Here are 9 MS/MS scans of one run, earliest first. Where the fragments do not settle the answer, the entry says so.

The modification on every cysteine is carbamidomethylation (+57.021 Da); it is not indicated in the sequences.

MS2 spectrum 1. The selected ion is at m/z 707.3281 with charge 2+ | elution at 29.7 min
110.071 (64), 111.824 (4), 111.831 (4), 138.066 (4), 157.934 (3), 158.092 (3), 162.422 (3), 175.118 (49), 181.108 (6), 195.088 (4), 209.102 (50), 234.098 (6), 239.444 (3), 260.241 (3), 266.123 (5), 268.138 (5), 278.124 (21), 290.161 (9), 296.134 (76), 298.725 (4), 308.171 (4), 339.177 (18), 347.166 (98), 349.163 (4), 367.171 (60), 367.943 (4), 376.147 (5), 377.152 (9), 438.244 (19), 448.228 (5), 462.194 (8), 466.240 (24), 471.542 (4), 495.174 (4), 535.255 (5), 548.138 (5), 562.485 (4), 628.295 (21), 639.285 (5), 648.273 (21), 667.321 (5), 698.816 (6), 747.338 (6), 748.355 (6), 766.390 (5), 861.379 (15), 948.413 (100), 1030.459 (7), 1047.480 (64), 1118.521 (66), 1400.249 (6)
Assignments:
  110.071 immonium H
  158.092 y1-NH3
  175.118 y1
  181.108 int. HA-CO
  195.088 int. GH
  209.102 int. HA
  266.123 int. GHA
  268.138 a3
  278.124 b3-H2O
  296.134 b3
  308.171 int. HAV
  339.177 a4
  347.166 y3
  349.163 b4-H2O
  367.171 b4
  438.244 a5
  448.228 b5-H2O
  462.194 y4
  466.240 b5
  535.255 b6-H2O
  628.295 y11^2
  648.273 y5
  667.321 b7
  698.816 precursor-NH3^2
  747.338 y6
  766.390 b8
  861.379 y7
  948.413 y8
  1030.459 y9-NH3
  1047.480 y9
  1118.521 y10
Best candidate: TGHAVSNVWDGDR
P(correct): 99%
Explained intensity: 90%
Bond coverage: 10 of 12
Source protein: Ubiquitin carboxyl-terminal hydrolase MINDY-3 (MINDY3, Q9H8M7)
Residues: 226-238

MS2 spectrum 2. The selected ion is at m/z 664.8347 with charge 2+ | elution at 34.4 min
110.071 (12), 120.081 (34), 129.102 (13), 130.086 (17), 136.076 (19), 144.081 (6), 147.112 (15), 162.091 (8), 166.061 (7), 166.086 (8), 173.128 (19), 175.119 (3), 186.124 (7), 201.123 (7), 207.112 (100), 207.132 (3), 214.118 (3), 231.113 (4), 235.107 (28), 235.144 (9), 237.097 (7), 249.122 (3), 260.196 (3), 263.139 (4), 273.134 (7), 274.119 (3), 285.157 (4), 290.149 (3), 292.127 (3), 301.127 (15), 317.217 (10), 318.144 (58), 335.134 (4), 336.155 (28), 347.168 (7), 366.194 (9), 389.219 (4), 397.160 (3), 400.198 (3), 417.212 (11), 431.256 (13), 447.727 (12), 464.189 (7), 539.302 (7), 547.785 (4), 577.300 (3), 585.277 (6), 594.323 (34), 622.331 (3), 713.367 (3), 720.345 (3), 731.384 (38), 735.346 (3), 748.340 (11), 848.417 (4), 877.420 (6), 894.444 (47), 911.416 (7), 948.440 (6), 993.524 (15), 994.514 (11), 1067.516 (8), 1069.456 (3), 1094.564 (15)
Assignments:
  110.071 immonium H
  120.081 immonium F
  129.102 y1-H2O
  130.086 y1-NH3
  136.076 immonium Y
  147.112 y1
  173.128 int. TV-CO
  201.123 int. TV
  207.112 a2
  231.113 int. FT-H2O
  235.107 b2
  235.144 int. VY-CO
  249.122 int. FT
  260.196 y2
  263.139 int. VY
  273.134 int. YH-CO
  285.157 int. NGL
  301.127 int. YH
  317.217 y3
  318.144 b3-H2O
  335.134 int. YNG
  336.155 b3
  366.194 y6^2
  400.198 int. VYH
  417.212 b4-H2O
  431.256 y4
  447.727 y7^2
  464.189 int. YHY
  547.785 y9^2
  577.300 y5-NH3
  594.323 y5
  731.384 y6
  735.346 b6
  877.420 y7-NH3
  894.444 y7
  993.524 y8
  1094.564 y9
Best candidate: SFTVYHYNGLK
P(correct): 99%
Explained intensity: 81%
Bond coverage: 9 of 10
Source protein: Ubiquitin carboxyl-terminal hydrolase MINDY-3 (MINDY3, Q9H8M7)
Residues: 379-389

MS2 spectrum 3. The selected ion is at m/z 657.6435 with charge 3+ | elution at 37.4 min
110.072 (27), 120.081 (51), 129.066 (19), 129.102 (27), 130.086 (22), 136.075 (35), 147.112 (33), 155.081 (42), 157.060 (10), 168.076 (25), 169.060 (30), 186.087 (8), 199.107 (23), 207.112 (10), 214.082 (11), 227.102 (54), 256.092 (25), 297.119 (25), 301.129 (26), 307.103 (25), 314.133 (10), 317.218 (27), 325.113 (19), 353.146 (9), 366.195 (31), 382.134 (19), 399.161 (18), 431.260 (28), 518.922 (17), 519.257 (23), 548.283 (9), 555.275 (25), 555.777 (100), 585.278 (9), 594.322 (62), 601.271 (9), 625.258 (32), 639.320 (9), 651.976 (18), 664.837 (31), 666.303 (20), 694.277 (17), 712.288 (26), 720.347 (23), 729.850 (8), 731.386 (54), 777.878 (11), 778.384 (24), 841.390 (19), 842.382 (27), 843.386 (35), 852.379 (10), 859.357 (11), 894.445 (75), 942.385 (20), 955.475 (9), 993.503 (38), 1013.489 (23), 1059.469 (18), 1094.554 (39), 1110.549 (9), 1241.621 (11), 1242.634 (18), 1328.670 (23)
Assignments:
  110.072 immonium H
  120.081 immonium F
  129.102 y1-H2O
  130.086 y1-NH3
  136.075 immonium Y
  147.112 y1
  155.081 int. GP
  168.076 b2-H2O
  169.060 b2-NH3
  186.087 b2
  199.107 int. PE-CO
  227.102 int. PE
  256.092 b3-NH3
  301.129 int. YH
  314.133 int. PES
  317.218 y3
  366.195 y6^2
  399.161 b5-H2O
  431.260 y4
  594.322 y5
  625.258 b7-H2O
  651.976 precursor-NH3^3
  664.837 y11^2
  712.288 b8-H2O
  720.347 y12-H2O^2
  731.386 y6
  777.878 y13^2
  841.390 y15-NH3^2
  859.357 b9-H2O
  894.445 y7
  993.503 y8
  1059.469 b11-H2O
  1094.554 y9
  1241.621 y10
  1328.670 y11
Best candidate: QGSSGPESFTVYHYNGLK
P(correct): 99%
Explained intensity: 65%
Bond coverage: 12 of 17
Source protein: Ubiquitin carboxyl-terminal hydrolase MINDY-3 (MINDY3, Q9H8M7)
Residues: 372-389

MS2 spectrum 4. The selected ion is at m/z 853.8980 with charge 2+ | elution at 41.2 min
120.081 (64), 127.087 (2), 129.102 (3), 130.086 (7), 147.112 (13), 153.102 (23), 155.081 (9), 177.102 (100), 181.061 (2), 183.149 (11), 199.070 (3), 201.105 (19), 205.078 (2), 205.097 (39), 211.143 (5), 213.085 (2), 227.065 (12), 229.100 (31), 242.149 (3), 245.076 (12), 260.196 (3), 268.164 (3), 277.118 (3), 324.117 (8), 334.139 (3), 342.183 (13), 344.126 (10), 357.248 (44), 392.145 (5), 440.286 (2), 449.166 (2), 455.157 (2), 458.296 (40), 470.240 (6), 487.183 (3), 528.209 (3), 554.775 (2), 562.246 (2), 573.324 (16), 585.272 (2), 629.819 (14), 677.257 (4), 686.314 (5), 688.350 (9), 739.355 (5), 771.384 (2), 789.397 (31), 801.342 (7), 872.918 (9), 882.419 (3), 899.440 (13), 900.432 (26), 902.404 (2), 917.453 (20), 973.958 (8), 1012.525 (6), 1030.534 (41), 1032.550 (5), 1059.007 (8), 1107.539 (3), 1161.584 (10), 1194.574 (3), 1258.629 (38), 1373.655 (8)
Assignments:
  120.081 immonium F
  129.102 y1-H2O
  130.086 y1-NH3
  147.112 y1
  177.102 a2
  183.149 int. PI-CO
  201.105 int. PM-CO
  205.097 b2
  211.143 int. PI
  213.085 int. DP
  227.065 int. ED-H2O
  229.100 int. PM
  242.149 int. LQ
  245.076 int. ED
  260.196 y2
  277.118 int. FE
  334.139 b3
  342.183 int. PML
  344.126 int. DPM
  357.248 y3
  392.145 int. FED
  440.286 y4-H2O
  449.166 b4
  458.296 y4
  470.240 int. PMLQ
  528.209 b5-H2O
  573.324 y5
  629.819 y11^2
  677.257 b6
  686.314 int. PMLQTD
  688.350 y6
  771.384 y7-H2O
  789.397 y7
  899.440 y8-H2O
  900.432 y8-NH3
  917.453 y8
  1012.525 y9-H2O
  1030.534 y9
  1161.584 y10
  1258.629 y11
  1373.655 y12
Best candidate: GFEDPMLQTDDTPIK
P(correct): 99%
Explained intensity: 86%
Bond coverage: 13 of 14
Source protein: Ubiquitin carboxyl-terminal hydrolase MINDY-3 (MINDY3, Q9H8M7)
Residues: 408-422

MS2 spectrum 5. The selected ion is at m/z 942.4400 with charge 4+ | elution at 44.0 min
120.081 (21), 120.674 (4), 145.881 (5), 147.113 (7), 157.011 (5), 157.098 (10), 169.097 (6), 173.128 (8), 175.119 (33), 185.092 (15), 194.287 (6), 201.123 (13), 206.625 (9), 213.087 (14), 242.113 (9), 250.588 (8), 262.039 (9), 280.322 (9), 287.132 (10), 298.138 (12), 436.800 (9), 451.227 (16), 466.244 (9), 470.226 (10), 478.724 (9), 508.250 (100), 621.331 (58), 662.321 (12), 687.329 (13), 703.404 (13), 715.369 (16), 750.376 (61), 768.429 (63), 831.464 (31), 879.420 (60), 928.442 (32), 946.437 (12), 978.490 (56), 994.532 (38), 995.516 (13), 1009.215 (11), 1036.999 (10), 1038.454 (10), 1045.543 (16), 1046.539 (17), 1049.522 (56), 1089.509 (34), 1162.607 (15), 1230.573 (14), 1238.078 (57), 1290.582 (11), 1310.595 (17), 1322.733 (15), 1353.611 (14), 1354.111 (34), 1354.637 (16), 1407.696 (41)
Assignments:
  120.081 immonium F
  157.098 int. SP-CO
  169.097 int. PA
  173.128 int. SI-CO
  175.119 y1
  185.092 int. SP
  201.123 int. SI
  242.113 int. GSP
  287.132 y2-NH3
  298.138 int. PAE
  451.227 y3
  508.250 y4
  621.331 y5
  750.376 y6
  879.420 y7
  978.490 y8
  1038.454 b20-H2O^2
  1049.522 y9
  1162.607 y10
  1407.696 y13
Best candidate: (+43.01)-KTTEETASISGSPAESSCQVEHSSALAVEELGFER
P(correct): 90%
Explained intensity: 50%
Bond coverage: 10 of 34
Source protein: Ubiquitin carboxyl-terminal hydrolase MINDY-3 (MINDY3, Q9H8M7)
Residues: 114-148

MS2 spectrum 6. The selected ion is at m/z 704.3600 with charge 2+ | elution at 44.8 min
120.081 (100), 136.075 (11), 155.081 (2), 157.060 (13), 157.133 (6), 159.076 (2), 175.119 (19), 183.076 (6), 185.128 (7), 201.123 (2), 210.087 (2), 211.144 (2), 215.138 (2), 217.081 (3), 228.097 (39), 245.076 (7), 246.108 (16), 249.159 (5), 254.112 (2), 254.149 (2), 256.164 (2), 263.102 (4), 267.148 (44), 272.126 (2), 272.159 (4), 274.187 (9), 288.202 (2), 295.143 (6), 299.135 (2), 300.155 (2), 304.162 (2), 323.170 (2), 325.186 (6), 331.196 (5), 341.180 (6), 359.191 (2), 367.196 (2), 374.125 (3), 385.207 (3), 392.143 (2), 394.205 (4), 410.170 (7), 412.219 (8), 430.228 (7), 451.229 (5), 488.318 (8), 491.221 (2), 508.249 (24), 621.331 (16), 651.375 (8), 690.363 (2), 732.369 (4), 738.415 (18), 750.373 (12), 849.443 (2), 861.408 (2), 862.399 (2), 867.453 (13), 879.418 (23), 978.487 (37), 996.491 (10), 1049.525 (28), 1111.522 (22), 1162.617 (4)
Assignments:
  120.081 immonium F
  157.060 b2-H2O
  157.133 int. AL-CO
  159.076 int. SA
  175.119 y1
  185.128 int. AL
  228.097 b3-H2O
  246.108 b3
  254.149 int. SAL-H2O
  256.164 int. ALA
  272.159 int. SAL
  300.155 int. AVE
  304.162 y2
  331.196 a4
  341.180 b4-H2O
  359.191 b4
  412.219 b5-H2O
  430.228 b5
  451.229 y3
  491.221 y4-NH3
  508.249 y4
  621.331 y5
  732.369 y6-H2O
  750.373 y6
  861.408 y7-H2O
  862.399 y7-NH3
  879.418 y7
  978.487 y8
  1049.525 y9
  1162.617 y10
Best candidate: SSALAVEELGFER
P(correct): 99%
Explained intensity: 64%
Bond coverage: 10 of 12
Source protein: Ubiquitin carboxyl-terminal hydrolase MINDY-3 (MINDY3, Q9H8M7)
Residues: 136-148

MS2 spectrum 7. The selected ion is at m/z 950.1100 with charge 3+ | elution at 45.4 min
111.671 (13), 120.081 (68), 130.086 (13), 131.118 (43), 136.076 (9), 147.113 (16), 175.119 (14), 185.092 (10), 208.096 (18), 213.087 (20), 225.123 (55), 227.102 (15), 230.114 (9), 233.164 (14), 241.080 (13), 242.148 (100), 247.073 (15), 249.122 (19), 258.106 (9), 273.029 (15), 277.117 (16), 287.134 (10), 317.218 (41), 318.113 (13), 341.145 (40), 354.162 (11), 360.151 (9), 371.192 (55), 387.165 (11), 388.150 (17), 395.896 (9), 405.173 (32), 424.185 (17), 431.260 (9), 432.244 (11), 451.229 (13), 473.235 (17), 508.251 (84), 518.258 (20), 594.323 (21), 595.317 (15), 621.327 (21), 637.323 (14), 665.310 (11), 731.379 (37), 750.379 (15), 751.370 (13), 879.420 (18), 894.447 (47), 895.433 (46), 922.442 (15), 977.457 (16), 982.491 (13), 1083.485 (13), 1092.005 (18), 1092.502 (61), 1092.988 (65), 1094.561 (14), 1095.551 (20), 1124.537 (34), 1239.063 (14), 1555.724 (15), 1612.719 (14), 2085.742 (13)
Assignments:
  120.081 immonium F
  130.086 y1-NH3
  136.076 immonium Y
  147.113 y1
  225.123 b2-NH3
  242.148 b2
  317.218 y3
  341.145 int. PDQ
  354.162 b3-NH3
  360.151 int. QGSS
  371.192 b3
  387.165 int. QEF-H2O
  405.173 int. QEF
  424.185 int. EFF
  431.260 y4
  518.258 b4
  594.323 y5
  731.379 y6
  894.447 y7
  977.457 y18-NH3^2
  1083.485 y20-NH3^2
  1092.005 y20^2
  1092.502 y20^2 13C
  1094.561 y9
  1239.063 y22^2
Best candidate: LQEFFPDQGSSGPESFTVYHYNGLK as its M+1 isotope
P(correct): 85%
Also possible: other, 15%
Explained intensity: 50%
Bond coverage: 11 of 24
Source protein: Ubiquitin carboxyl-terminal hydrolase MINDY-3 (MINDY3, Q9H8M7)
Residues: 365-389

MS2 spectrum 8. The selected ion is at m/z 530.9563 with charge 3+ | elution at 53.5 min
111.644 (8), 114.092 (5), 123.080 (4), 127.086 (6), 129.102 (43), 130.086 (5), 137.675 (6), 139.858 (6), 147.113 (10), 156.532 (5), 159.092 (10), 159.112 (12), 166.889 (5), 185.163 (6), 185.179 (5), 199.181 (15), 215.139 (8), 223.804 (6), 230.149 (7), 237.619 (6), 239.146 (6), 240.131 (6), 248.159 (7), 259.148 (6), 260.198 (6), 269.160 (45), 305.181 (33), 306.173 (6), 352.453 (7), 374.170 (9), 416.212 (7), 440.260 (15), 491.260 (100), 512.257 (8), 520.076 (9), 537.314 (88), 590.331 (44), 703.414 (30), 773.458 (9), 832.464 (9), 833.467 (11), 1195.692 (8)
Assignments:
  129.102 a1
  130.086 y1-NH3
  147.113 y1
  159.092 immonium W
  230.149 a2
  237.619 y4-NH3^2
  240.131 b2-H2O
  248.159 y2
  305.181 y3
  306.173 b5-NH3^2
  491.260 y4
  590.331 y5
  703.414 y6
  832.464 y7
Best candidate: (+43.01)-LTKELMELVWGTK
P(correct): 95%
Explained intensity: 49%
Bond coverage: 7 of 12
Source protein: Ubiquitin carboxyl-terminal hydrolase MINDY-3 (MINDY3, Q9H8M7)
Residues: 4-16

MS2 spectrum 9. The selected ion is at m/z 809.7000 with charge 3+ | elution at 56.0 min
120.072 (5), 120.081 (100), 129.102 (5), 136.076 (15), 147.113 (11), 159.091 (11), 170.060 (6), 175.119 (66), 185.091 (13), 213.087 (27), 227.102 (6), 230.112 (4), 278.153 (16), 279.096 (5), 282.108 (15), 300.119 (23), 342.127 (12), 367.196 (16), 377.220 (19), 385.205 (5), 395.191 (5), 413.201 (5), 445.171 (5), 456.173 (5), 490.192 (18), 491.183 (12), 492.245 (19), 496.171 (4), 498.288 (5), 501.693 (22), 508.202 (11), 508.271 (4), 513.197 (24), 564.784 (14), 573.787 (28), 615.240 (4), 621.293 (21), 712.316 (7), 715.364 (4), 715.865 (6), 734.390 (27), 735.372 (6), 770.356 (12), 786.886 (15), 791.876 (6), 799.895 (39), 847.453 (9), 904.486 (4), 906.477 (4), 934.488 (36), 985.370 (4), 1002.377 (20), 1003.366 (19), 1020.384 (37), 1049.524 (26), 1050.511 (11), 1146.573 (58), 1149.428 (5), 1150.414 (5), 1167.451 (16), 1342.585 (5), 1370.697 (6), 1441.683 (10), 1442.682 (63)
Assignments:
  120.081 immonium F
  129.102 y1-H2O
  136.076 immonium Y
  147.113 y1
  213.087 b2-NH3
  227.102 int. PE
  230.112 b2
  278.153 y2
  279.096 int. YD
  282.108 int. PDS-H2O
  300.119 int. PDS
  342.127 int. DPE
  377.220 y3
  413.201 int. IPDS
  456.173 int. PEDN
  490.192 b4-H2O
  491.183 b4-NH3
  492.245 y4
  508.202 b4
  564.784 y10-H2O^2
  573.787 y10^2
  621.293 y5
  847.453 y7
  934.488 y8
  1002.377 b9-H2O
  1003.366 b9-NH3
  1020.384 b9
  1049.524 y9
  1146.573 y10
  1149.428 b10-H2O
  1150.414 b10-NH3
  1167.451 b10
Best candidate: QTYDPEDNGFIPDSLLEDVMK as its M+1 isotope
P(correct): 75%
Also possible: QTYDPEDN(+0.98)GFIPDSLLEDVMK, 15%
Deamidation and a 13C precursor both add about 1 Da.
Source protein: Ubiquitin carboxyl-terminal hydrolase MINDY-3 (MINDY3, Q9H8M7)
Residues: 313-333

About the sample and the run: The sample is from Homo sapiens. The spectra were recorded with HCD fragmentation.